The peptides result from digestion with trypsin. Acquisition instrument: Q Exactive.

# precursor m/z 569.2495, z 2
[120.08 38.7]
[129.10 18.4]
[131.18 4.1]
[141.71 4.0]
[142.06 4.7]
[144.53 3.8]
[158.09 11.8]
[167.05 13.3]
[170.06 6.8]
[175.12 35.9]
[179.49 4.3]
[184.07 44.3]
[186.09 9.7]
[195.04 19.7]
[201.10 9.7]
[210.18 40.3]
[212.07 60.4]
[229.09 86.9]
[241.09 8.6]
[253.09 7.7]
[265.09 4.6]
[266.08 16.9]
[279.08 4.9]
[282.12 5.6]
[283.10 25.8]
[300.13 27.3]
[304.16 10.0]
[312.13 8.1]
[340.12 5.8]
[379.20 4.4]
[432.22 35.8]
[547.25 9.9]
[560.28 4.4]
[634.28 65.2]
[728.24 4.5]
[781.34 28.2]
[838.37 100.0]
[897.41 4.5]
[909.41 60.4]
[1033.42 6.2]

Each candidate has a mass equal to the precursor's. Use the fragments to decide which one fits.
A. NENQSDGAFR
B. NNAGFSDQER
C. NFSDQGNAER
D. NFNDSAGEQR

Option B: NNAGFSDQER. Matched b and y ion counts: 1 for A, 10 for B, 2 for C and 3 for D.

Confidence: 99%
Marked peaks: immonium F at 120.08, y1-NH3+ at 158.09, y1+ at 175.12, int(NA) at 186.09, a2+ at 201.10, b2-NH3+ at 212.07, b2+ at 229.09, b3-H2O+ at 282.12, b3-NH3+ at 283.10, b3+ at 300.13, y2+ at 304.16, b4-NH3+ at 340.12, y3+ at 432.22, y4+ at 547.25, y5+ at 634.28, y6+ at 781.34, y7+ at 838.37, y8+ at 909.41